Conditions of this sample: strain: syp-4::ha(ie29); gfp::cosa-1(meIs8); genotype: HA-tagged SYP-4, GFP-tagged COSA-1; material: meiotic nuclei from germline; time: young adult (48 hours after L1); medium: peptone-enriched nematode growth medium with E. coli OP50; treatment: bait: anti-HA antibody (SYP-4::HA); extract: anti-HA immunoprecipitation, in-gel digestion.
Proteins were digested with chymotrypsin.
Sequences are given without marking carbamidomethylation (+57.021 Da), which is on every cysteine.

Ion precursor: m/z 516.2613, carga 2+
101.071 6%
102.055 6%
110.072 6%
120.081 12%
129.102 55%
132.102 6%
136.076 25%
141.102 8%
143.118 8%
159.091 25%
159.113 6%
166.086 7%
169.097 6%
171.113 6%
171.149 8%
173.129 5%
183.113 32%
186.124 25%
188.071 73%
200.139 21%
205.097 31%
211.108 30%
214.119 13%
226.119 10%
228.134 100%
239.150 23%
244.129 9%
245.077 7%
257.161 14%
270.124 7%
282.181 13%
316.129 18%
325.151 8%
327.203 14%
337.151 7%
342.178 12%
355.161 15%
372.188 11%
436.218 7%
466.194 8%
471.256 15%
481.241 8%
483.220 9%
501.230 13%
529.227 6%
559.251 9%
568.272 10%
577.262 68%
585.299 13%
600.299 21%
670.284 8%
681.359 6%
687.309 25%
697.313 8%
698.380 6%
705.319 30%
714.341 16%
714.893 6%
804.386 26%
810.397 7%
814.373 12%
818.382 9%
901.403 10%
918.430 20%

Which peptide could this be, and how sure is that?
INVQKDEW
Confidence: secure
Other possibilities: -

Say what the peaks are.
205.097 -> y1 | 577.262 -> y4 | 705.319 -> y5 | 804.386 -> y6 | 918.430 -> y7 | 228.134 -> b2 | 327.203 -> b3 | 698.380 -> b6 | 316.129 -> y2-H2O | 559.251 -> y4-H2O | 687.309 -> y5-H2O | 901.403 -> y7-NH3 | 211.108 -> b2-NH3 | 681.359 -> b6-NH3 | 810.397 -> b7-NH3 | 200.139 -> a2 | 186.124 -> internal NV-CO | 214.119 -> internal NV | 244.129 -> internal KD | 245.077 -> internal DE | 257.161 -> internal QK | 342.178 -> internal NVQ | 372.188 -> internal QKD | 471.256 -> internal VQKD | 501.230 -> internal QKDE | 101.071 -> Q immonium | 102.055 -> E immonium | 159.091 -> W immonium